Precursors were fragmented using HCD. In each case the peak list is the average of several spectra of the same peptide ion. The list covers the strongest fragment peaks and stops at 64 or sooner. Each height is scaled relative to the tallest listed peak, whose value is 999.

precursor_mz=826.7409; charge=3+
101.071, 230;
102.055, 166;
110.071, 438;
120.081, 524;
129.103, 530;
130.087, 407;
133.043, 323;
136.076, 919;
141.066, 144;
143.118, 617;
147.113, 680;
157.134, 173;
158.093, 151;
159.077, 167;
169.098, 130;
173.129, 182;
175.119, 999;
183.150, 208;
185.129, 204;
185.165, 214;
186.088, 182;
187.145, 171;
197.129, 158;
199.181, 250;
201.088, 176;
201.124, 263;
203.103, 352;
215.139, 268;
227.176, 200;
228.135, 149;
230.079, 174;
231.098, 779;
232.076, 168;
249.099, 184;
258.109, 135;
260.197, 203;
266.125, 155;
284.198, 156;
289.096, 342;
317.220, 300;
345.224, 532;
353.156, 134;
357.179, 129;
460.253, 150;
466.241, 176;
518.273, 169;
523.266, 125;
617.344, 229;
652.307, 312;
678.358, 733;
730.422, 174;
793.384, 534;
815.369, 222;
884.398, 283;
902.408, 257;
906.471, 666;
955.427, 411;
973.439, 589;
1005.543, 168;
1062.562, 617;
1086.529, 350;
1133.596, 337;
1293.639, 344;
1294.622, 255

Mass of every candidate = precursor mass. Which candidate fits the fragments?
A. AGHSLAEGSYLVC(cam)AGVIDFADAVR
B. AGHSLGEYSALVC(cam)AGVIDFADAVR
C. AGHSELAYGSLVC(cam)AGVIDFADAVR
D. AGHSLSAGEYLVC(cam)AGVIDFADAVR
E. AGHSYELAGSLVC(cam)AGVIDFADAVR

B, that is, AGHSLGEYSALVC(cam)AGVIDFADAVR. The b and y ion matches total 15 for A, 19 for B, 14 for C, 15 for D and 14 for E.

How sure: firm, 99%
Explained peaks: y1 175.119, y3 345.224, y4 460.253, y6 678.358, y7 793.384, y8 906.471, y9 1005.543, y10 1062.562, y11 1133.596, y12 1293.639, b3 266.125, b4 353.156, b5 466.241, b6 523.266, b7 652.307, b8 815.369, b9 902.408, b10 973.439, b11 1086.529, y1-NH3 158.093, b9-H2O 884.398, b10-H2O 955.427, a2 101.071, int. SA-H2O 141.066, int. AL-CO 157.134, int. SA 159.077, int. SL-CO 173.129, int. AL 185.129, int. SL 201.124, int. AGV 228.135, int. C(cam)A 232.076, int. ADA 258.109, int. ALV 284.198, int. C(cam)AG 289.096, int. ADAV 357.179, imm(E) 102.055, imm(H) 110.071, imm(F) 120.081, imm(C(cam)) 133.043, imm(Y) 136.076, y12 isotope 1294.622